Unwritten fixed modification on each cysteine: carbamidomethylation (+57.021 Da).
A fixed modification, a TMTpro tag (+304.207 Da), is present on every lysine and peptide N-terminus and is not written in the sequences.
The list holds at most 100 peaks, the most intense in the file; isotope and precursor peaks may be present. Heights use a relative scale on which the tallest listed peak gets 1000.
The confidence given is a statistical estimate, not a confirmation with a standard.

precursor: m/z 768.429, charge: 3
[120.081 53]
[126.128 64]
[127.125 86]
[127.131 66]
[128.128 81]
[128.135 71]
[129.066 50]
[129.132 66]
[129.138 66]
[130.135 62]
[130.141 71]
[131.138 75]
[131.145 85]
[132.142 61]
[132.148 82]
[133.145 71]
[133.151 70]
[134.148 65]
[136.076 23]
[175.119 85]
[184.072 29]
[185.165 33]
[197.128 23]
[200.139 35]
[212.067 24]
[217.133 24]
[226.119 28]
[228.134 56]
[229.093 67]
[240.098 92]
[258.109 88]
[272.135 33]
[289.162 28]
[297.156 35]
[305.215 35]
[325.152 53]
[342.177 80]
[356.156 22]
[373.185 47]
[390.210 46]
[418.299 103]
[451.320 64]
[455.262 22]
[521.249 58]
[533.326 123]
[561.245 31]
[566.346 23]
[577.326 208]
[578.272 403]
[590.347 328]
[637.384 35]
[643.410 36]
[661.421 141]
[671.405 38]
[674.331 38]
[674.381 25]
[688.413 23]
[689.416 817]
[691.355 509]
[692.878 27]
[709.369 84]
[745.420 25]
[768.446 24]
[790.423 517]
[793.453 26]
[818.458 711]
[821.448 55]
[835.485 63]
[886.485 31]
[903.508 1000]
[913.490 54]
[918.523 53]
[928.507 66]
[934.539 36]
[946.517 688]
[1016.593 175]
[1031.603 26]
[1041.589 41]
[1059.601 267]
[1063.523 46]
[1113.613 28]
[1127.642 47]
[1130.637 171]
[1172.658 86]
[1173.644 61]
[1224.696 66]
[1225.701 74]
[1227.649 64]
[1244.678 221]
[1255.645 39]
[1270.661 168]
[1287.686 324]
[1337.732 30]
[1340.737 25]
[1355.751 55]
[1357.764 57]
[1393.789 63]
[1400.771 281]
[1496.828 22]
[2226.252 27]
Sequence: IDGVEQLNNILVIGMTNR, 99%
Mods: only the fixed ones
Chemical formula: C93[13C]7H172N26[15N]2O31S
Bond coverage: 17 of 17
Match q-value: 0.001
Measured neutral mass: 2302.265 Da
Stretches of unproven order: none
Annotation:
- 126.128: reporter ion
- 127.125: reporter ion
- 127.131: reporter ion
- 128.128: reporter ion
- 128.135: reporter ion
- 129.132: reporter ion
- 129.138: reporter ion
- 130.135: reporter ion
- 130.141: reporter ion
- 131.138: reporter ion
- 131.145: reporter ion
- 132.142: reporter ion
- 132.148: reporter ion
- 133.145: reporter ion
- 133.151: reporter ion
- 134.148: reporter ion
- 175.119: y1
- 200.139: internal LN-CO
- 228.134: internal LN
- 229.093: internal NN
- 240.098: internal EQ-H2O
- 258.109: internal EQ
- 272.135: y2-NH3
- 289.162: y2
- 305.215: intact tag
- 342.177: internal LNN
- 373.185: y3-NH3
- 390.210: y3
- 418.299: b1
- 455.262: internal LNNI
- 521.249: y4
- 533.326: b2
- 561.245: y5-NH3
- 578.272: y5
- 590.347: b3
- 661.421: a4
- 671.405: b4-H2O
- 674.331: y6-NH3
- 689.416: b4
- 691.355: y6
- 790.423: y7
- 818.458: b5
- 886.485: y8-NH3
- 903.508: y8
- 918.523: a6
- 928.507: b6-H2O
- 946.517: b6
- 1016.593: y9
- 1031.603: a7
- 1041.589: b7-H2O
- 1059.601: b7
- 1113.613: y10-NH3
- 1130.637: y10
- 1173.644: b8
- 1227.649: y11-NH3
- 1244.678: y11
- 1270.661: b9-NH3
- 1287.686: b9
- 1340.737: y12-NH3
- 1357.764: y12
- 1400.771: b10
- 1496.828: b11-NH3

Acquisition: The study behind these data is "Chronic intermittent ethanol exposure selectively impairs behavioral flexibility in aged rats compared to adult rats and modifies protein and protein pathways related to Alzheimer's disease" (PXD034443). Sample species: Rattus norvegicus. Recorded for this sample: material: hippocampus; time: young adult (8 weeks old at start); tmt mix: ethanol gavage and water gavage rats; fraction: 13. Digestion protease: trypsin. For these measurements the instrument was Q Exactive HF.